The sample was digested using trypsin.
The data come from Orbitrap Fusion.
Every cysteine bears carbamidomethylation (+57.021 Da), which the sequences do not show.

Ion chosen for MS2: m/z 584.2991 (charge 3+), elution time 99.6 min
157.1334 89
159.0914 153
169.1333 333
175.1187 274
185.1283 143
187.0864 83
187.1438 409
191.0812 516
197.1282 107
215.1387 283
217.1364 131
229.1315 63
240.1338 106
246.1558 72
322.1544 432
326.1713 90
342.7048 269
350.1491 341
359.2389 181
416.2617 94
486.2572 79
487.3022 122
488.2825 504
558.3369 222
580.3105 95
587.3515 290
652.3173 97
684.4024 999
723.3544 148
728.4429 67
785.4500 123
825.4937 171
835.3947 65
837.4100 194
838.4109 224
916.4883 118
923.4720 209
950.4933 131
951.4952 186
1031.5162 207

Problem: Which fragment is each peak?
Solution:
684.4024	y6
488.2825	y4
322.1544	a2
350.1491	b2
169.1333	internal PV-CO
587.3515	y5
175.1187	y1
342.7048	y6^2
1031.5162	y9
359.2389	y3
159.0914	Imm-W
185.1283	internal LA
785.4500	y7
916.4883	y8
197.1282	internal PV
580.3105	y10^2
326.1713	internal PVE
157.1334	internal LA-CO
486.2572	internal LEKD
246.1558	y2
835.3947	b6
229.1315	y2-NH3

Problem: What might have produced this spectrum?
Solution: YWLEKDMTPVELAR [0.99]